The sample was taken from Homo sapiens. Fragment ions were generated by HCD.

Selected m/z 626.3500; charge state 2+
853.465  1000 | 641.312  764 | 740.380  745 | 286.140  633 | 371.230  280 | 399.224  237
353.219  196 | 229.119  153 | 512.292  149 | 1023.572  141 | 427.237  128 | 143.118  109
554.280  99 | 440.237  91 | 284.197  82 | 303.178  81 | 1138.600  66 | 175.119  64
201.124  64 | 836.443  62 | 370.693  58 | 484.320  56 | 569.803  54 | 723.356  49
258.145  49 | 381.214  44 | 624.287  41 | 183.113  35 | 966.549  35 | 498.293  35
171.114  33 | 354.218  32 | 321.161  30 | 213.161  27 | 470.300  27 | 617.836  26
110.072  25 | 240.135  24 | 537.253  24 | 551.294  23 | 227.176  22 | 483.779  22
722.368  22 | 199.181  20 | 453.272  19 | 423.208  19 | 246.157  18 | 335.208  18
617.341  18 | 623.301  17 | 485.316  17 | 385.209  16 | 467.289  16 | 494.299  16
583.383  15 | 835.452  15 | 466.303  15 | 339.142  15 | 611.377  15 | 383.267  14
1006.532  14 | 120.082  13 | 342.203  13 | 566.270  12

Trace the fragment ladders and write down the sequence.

Precursor m/z 626.3500 at 2+ works out to 1250.685 Da neutral mass.

y series read C-terminus first; origin at water plus a proton (19.018):
y1 175.119: +156.101 = R
y2 246.157: +71.038 = A
y3 303.178: +57.021 = G
y4 440.237: +137.059 = H
y5 554.280: +114.043 = N
y6 641.312: +87.032 = S
y7 740.380: +99.068 = V
y8 853.465: +113.085 = L/I
y9 966.549: +113.084 = L/I
y10 1023.572: +57.023 = G
y11 1138.600: +115.028 = perhaps D
Remainder from the last y ion to MH+: 113.09 = L/I

Series: b; read from: N-terminus; start: a proton (1.007):
b2 229.119: +228.112 = a mass that would fit D + L/I, or E + V, or M + P
b3 286.140: +57.021 = G
b4 399.224: +113.084 = L/I
b6 611.377: +212.153 = a mass that would fit L/I + V
b? 1006.532: +395.155 = a gap, left open
From the end of the b ladder to the whole peptide (MH+, less water): 227.15 = a mass that would fit A + R, or K + V

These singly charged ions give only part of the sequence: L(115.028 Da)GLLVSNHGAR. Mass does not tell L from I, so L stands for either.

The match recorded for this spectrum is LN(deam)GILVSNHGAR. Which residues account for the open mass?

115.028: N(deam), 115.027 by calculation
Total: 1250.673 Da calculated, 1250.685 Da from the precursor.

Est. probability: 90%
Assignments:
853.465: y8
641.312: y6
740.380: y7
286.140: b3
371.230: a4
399.224: b4
229.119: b2
512.292: y10^2+
1023.572: y10
427.237: y8^2+
143.118: internal-GI-28
554.280: y5
440.237: y4
284.197: internal-GIL
303.178: y3
1138.600: y11
175.119: y1
201.124: a2
836.443: y8-17
370.693: y7^2+
569.803: y11^2+
723.356: y7-17
258.145: a3
381.214: b4-18
624.287: y6-17
966.549: y9
171.114: internal-GI
321.161: y6^2+
213.161: internal-LV
617.836: precursor-17^2+
110.072: immonium H
537.253: y5-17
227.176: internal-IL
483.779: y9^2+
722.368: y7-18
199.181: internal-IL-28
423.208: y4-17
246.157: y2
617.341: precursor-18^2+
623.301: y6-18
494.299: b5-18
583.383: a6
835.452: y8-18
339.142: internal-SNH
611.377: b6
383.267: internal-GILV
1006.532: b10